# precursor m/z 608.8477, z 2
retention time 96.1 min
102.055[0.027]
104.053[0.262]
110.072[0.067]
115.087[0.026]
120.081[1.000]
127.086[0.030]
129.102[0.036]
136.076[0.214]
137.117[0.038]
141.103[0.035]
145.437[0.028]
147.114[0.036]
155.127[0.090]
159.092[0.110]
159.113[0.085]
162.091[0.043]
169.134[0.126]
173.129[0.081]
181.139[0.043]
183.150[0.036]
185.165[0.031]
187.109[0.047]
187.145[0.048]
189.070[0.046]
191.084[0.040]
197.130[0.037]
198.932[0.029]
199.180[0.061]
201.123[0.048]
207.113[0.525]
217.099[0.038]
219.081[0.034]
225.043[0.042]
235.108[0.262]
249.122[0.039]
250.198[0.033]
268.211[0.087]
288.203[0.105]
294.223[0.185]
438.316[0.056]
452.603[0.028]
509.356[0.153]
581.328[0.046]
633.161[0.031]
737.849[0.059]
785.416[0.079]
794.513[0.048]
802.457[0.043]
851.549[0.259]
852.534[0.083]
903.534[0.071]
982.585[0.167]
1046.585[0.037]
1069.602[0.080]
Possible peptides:
1) FSMGSVVAGLLK[+8.0142]: 99%
Modified residues: a heavy SILAC label on K12
Theoretical neutral mass: 1215.6777 Da
Explained intensity: 62%
Bonds covered: 8 of 11
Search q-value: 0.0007
Protein match: Complex I assembly factor ACAD9, mitochondrial (ACAD9, Q9H845)
Protein positions: 305-316
Precursor neutral mass: 1215.681 Da
Fragment matches: 104.053 imm M, 120.081 imm F, 137.117 y1-H2O, 155.127 y1, 159.113 int. SV-CO, 187.109 int. SV, 189.070 int. MG, 191.084 int. SM-CO, 207.113 a2, 217.099 b2-H2O, 219.081 int. SM, 235.108 b2, 268.211 y2, 438.316 y4, 509.356 y5, 794.513 y8, 851.549 y9, 982.585 y10, 1069.602 y11

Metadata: Source species: Homo sapiens. Gastric cancer cell lysates mixed with a heavy SILAC-labelled reference proteome, digested, peptides fractionated, and fractions analysed by LC-MS/MS on a Q Exactive. Conditions of this sample: strain: SNU-1; material: cells; health: stomach cancer; fraction: fraction 7. The digestion used trypsin. Fragmentation by HCD; spectra measured on Q Exactive.